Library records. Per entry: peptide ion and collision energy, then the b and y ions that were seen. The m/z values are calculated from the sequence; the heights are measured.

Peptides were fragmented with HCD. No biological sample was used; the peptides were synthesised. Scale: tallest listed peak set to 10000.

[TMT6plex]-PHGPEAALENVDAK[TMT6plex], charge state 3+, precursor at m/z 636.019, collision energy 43
[232.645,500] <b_2++>,
[261.155,1000] <b_3++>,
[309.682,600] <b_4++>,
[374.203,6499] <b_5++>,
[376.276,1899] <y_1>,
[409.722,10000] <b_6++>,
[445.240,3601] <b_7++>,
[447.313,3799] <y_2>,
[464.282,2400] <b_2>,
[501.782,200] <b_8++>,
[521.303,2700] <b_3>,
[562.340,2600] <y_3>,
[566.303,100] <b_9++>,
[661.408,500] <y_4>,
[747.399,700] <b_5>,
[775.451,400] <y_5>,
[818.436,900] <b_6>,
[889.473,800] <b_7>,
[904.494,200] <y_6>,
[1002.557,100] <b_8>

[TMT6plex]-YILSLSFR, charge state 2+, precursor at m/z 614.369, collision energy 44
[175.119,10000] <y_1>,
[322.187,1700] <y_2>,
[393.234,9302] <b_1>,
[409.219,1300] <y_3>,
[506.318,7002] <b_2>,
[522.303,1000] <y_4>,
[609.336,1600] <y_5>,
[619.402,5898] <b_3>,
[706.434,7402] <b_4>,
[722.420,2300] <y_6>,
[819.518,1300] <b_5>,
[835.504,2500] <y_7>,
[906.550,1100] <b_6>

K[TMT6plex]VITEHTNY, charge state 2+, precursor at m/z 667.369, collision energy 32
[182.081,700] <y_1>,
[336.236,400] <b_4++>,
[397.172,300] <y_3>,
[400.758,300] <b_5++>,
[457.334,2100] <b_2>,
[469.287,4099] <b_6++>,
[519.811,4700] <b_7++>,
[534.231,1500] <y_4>,
[570.418,2800] <b_3>,
[576.832,2100] <b_8++>,
[671.465,2500] <b_4>,
[800.508,10000] <b_5>,
[937.567,1300] <b_6>

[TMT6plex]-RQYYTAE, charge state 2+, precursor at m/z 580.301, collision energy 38
[148.060,4900] <y_1>,
[219.098,4700] <y_2>,
[320.145,600] <y_3>,
[386.271,1500] <b_1>,
[420.732,4199] <b_4++>,
[471.256,10000] <b_5++>,
[506.774,4199] <b_6++>,
[677.393,1500] <b_3>,
[840.457,1500] <b_4>,
[941.504,1100] <b_5>,
[1012.541,500] <b_6>

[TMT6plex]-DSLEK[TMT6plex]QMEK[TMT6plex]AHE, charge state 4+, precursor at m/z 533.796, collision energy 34
[148.060,600] <y_1>,
[285.119,2700] <y_2>,
[345.197,900] <b_1>,
[356.156,600] <y_3>,
[357.211,300] <y_4++>,
[432.229,1000] <b_2>,
[486.943,200] <y_8+++>,
[516.310,2600] <b_5++>,
[545.313,900] <b_3>,
[580.340,2200] <b_6++>,
[593.009,5898] <b_9+++>,
[616.688,10000] <b_10+++>,
[645.860,600] <b_7++>,
[662.375,800] <b_11+++>,
[674.356,500] <b_4>,
[710.381,900] <b_8++>,
[713.414,400] <y_4>,
[842.457,200] <y_5>,
[973.497,200] <y_6>

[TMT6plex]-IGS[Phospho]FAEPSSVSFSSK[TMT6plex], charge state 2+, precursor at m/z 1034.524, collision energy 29
[343.254,2900] <b_1>,
[376.276,2900] <y_1>,
[400.276,1500] <b_2>,
[463.308,1500] <y_2>,
[550.340,1700] <y_3>,
[567.274,400] <b_3>,
[577.816,200] <y_9++>,
[697.408,1000] <y_4>,
[784.440,2400] <y_5>,
[785.380,1400] <b_5>,
[883.509,700] <y_6>,
[914.422,5801] <b_6>,
[970.541,2100] <y_7>,
[1057.573,300] <y_8>,
[1154.625,10000] <y_9>,
[1283.668,1500] <y_10>,
[1354.705,1000] <y_11>,
[1501.774,1801] <y_12>

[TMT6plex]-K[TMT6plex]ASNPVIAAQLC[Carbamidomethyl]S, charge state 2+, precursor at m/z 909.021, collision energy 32
[266.081,2100] <y_2>,
[379.165,700] <y_3>,
[507.223,200] <y_4>,
[528.334,8599] <b_6++>,
[578.260,100] <y_5>,
[584.876,8599] <b_7++>,
[587.428,600] <b_1>,
[620.395,10000] <b_8++>,
[649.297,200] <y_6>,
[655.913,6099] <b_9++>,
[658.465,300] <b_2>,
[719.943,5498] <b_10++>,
[745.497,300] <b_3>,
[776.485,1000] <b_11++>,
[856.500,200] <b_12++>,
[859.540,2100] <b_4>,
[956.593,300] <b_5>,
[1055.661,1600] <b_6>,
[1168.745,1400] <b_7>,
[1239.782,800] <b_8>,
[1310.820,800] <b_9>,
[1438.878,300] <b_10>

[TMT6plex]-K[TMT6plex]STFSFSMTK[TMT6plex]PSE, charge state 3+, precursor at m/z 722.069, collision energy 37
[148.060,900] <y_1>,
[235.092,2000] <y_2>,
[294.218,1500] <b_1++>,
[332.145,6299] <y_3>,
[337.734,1300] <b_2++>,
[388.258,5200] <b_3++>,
[461.792,5400] <b_4++>,
[505.308,10000] <b_5++>,
[578.842,5698] <b_6++>,
[587.428,1899] <b_1>,
[622.358,9600] <b_7++>,
[687.878,2100] <b_8++>,
[689.403,3799] <y_4>,
[738.402,2800] <b_9++>,
[775.508,700] <b_3>,
[790.451,3501] <y_5>,
[917.031,1100] <b_10++>,
[921.491,1700] <y_6>,
[1008.523,3101] <y_7>,
[1155.592,800] <y_8>,
[1242.624,1000] <y_9>,
[1389.692,300] <y_10>,
[1475.797,300] <b_9>